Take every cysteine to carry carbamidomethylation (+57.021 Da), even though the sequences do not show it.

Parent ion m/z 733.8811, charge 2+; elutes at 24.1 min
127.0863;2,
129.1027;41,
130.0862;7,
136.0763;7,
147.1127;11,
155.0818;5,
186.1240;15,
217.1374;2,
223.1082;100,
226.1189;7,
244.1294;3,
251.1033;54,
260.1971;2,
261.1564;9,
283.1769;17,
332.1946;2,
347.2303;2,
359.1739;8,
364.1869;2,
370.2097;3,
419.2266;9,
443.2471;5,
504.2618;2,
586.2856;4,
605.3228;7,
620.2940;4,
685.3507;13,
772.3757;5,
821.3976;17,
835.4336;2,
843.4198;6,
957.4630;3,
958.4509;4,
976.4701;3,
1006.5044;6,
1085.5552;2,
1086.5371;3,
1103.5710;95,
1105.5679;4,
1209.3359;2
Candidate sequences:
#1 SYIPGKSESVSANK: confident, 99%
Modifications: none
Molecular formula: C63H103N17O23
Theoretical neutral mass: 1465.7413 Da
Error: +4.3 ppm
Share of listed intensity explained: 87%
From protein: Chemotaxis protein CheA (cheA, A0A0B7GWL2)
Position in protein: 128-141
Neutral mass: 1465.748 Da
Annotation: {"223.1082": "a2", "1103.5710": "y11", "251.1033": "b2", "129.1027": "y1-H2O", "821.3976": "y8", "283.1769": "internal PGK", "186.1240": "internal GK", "147.1127": "y1", "261.1564": "y2", "419.2266": "y4", "359.1739": "y7-NH3²⁺", "605.3228": "y6", "130.0862": "y1-NH3", "136.0763": "Y immonium", "1006.5044": "y10", "155.0818": "internal PG", "586.2856": "internal PGKSES", "244.1294": "y2-NH3", "370.2097": "internal PGKS", "1086.5371": "y11-NH3", "1085.5552": "y11-H2O", "364.1869": "b3", "332.1946": "y3", "127.0863": "internal PG-CO"}

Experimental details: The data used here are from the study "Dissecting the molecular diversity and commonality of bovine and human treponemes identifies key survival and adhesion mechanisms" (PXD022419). The sample: material: cell pellet. Digested with trypsin. The spectra were recorded on Q Exactive.